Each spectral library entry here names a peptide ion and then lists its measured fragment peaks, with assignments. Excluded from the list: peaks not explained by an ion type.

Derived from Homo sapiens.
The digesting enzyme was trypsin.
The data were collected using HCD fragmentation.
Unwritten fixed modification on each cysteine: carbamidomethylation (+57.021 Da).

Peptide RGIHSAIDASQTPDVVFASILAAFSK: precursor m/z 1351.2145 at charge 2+
120.08,89 (Imm-F)
129.10,91 (y1-H2O)
234.14,188 (y2)
381.21,297 (y3)
452.25,377 (y4)
464.27,113 (b4)
523.29,384 (y5)
636.37,358 (y6)
725.36,161 (b14++)
725.86,162 (b14++ isotope)
735.43,216 (b7)
749.46,128 (y7)
774.89,429 (b15++)
824.42,560 (b16++)
833.43,89 (b8-NH3)
836.49,209 (y8)
850.45,1000 (b8)
897.96,312 (b17++)
907.52,163 (y9)
921.49,191 (b9)
933.48,297 (b18++)
933.98,473 (b18++ isotope)
967.99,543 (b19-H2O++)
968.49,701 (b19-NH3++)
977.00,331 (b19++)
977.50,435 (b19++ isotope)
1024.53,417 (b20-H2O++)
1025.03,629 (b20-NH3++)
1033.53,114 (b20++)
1034.04,200 (b20++ isotope)
1054.59,175 (y10)
1090.08,260 (b21++)
1090.58,442 (b21++ isotope)
1125.60,302 (b22++)
1136.58,192 (b11)
1153.65,214 (y11)
1161.11,149 (b23++)
1209.63,111 (a12)
1219.63,183 (b12-H2O)
1237.62,398 (b12)
1252.72,143 (y12)
1342.23,208 (precursor-H2O++)
1342.71,551 (precursor-NH3++)
1449.72,293 (b14)
1464.79,129 (y14)
1548.78,90 (b15)
1549.79,119 (b15 isotope)
1619.85,89 (a16)
1647.86,194 (b16)
1851.96,189 (y18)
1865.94,104 (b18)
2179.13,104 (b21)
Match probability: 0.99

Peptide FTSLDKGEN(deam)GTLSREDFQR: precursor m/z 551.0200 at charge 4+
101.07,41 (Imm-Q)
102.06,38 (Imm-E)
120.08,1000 (Imm-F)
158.09,32 (y1-NH3)
161.09,35 (internal TS-CO)
173.13,231 (internal SL-CO)
175.12,180 (y1)
183.11,34 (internal SL-H2O)
189.09,36 (internal TS)
201.12,89 (internal SL)
215.14,34 (internal TL)
221.13,164 (a2)
231.11,31 (b2-H2O)
244.13,58 (internal DK)
249.12,41 (b2)
450.25,177 (y3)
576.29,64 (y9++)
604.80,369 (y10++)
662.32,137 (y11++)
726.84,46 (y12++)
755.35,242 (y13++)
819.40,53 (y14++)
876.91,53 (y15++)
877.41,63 (y15++ isotope)
920.42,46 (y7-NH3)
Match probability: 0.99